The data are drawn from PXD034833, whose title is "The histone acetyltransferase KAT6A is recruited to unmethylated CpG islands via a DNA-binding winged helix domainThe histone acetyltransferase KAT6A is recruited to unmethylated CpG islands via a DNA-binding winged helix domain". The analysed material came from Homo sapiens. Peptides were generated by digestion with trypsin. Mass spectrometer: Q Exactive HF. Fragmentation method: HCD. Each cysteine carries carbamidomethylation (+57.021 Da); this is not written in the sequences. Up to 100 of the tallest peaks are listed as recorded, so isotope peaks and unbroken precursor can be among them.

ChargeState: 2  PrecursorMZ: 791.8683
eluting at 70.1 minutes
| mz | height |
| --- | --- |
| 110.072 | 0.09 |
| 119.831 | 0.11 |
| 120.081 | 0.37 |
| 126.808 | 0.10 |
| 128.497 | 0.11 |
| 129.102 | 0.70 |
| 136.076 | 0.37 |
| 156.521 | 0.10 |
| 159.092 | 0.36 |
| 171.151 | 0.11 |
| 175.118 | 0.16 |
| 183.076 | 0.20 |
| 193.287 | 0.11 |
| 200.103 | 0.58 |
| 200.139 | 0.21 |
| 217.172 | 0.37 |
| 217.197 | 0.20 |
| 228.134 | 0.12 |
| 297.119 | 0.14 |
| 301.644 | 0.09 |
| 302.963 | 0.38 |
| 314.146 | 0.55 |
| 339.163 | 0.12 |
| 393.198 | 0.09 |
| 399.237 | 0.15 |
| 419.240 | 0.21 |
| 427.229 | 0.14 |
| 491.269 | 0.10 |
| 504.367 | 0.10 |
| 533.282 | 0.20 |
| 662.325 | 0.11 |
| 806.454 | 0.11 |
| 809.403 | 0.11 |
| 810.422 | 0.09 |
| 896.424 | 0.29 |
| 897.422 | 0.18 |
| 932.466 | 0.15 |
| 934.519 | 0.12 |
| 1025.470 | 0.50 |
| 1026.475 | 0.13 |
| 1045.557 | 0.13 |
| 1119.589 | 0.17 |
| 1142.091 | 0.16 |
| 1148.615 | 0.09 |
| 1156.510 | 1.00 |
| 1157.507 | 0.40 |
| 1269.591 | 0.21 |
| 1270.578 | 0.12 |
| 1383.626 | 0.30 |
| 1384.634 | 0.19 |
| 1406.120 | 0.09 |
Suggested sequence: AQNIMESFENPFR
Estimated confidence: 99%
Mods: none | Molecular formula: C69H103N19O22S | Calculated monoisotopic mass: 1581.7246 Da | Error: -1.6 ppm | Intensity explained: 56% | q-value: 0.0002 | Protein match: Exosome complex component 10 (EXOSC10, Q01780) | Taxon: Homo sapiens | Neutral mass: 1581.722 Da
Annotation:
1156.510 y(9)
200.103 b(2)
314.146 b(3)
1025.470 y(8)
1157.507 y(9) isotope
120.081 immonium F
1383.626 y(11)
896.424 y(7)
200.139 int(NI-CO)
419.240 y(3)
1269.591 y(10)
533.282 y(4)
183.076 b(2)-NH3
1384.634 y(11) isotope
897.422 y(7) isotope
175.118 y(1)
399.237 a(4)
427.229 b(4)
297.119 b(3)-NH3
1026.475 y(8) isotope
228.134 int(NI)
662.325 y(5)